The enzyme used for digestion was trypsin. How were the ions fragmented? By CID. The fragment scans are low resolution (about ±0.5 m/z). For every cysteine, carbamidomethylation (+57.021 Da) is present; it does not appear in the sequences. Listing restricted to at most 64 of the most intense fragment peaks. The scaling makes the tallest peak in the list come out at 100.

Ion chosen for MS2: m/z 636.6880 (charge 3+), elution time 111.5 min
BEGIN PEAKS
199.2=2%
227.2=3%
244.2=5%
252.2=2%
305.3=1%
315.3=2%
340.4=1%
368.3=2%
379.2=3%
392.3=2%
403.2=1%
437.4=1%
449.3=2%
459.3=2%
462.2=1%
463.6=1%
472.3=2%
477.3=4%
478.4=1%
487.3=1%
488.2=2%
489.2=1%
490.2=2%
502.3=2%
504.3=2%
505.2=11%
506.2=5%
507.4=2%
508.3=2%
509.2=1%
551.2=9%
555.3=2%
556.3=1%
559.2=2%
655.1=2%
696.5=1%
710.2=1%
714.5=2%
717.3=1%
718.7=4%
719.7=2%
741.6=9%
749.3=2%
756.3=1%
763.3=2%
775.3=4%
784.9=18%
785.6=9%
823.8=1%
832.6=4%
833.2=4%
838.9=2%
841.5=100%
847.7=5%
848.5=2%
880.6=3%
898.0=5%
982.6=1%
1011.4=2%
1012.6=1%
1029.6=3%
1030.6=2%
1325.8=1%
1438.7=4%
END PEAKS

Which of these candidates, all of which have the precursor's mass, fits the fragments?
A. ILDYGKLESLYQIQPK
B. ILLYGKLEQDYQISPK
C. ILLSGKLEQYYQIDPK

C; ILLSGKLEQYYQIDPK. Matches (b and y ions) = 7 for A, 9 for B and 15 for C.

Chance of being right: 99%
Fragment matches: 244.2 = y2, 763.3 = y6, 741.6 = y12²⁺, 784.9 = y13²⁺, 841.5 = y14²⁺, 898.0 = y15²⁺, 655.1 = b11²⁺, 832.6 = y14-H2O²⁺, 199.2 = a2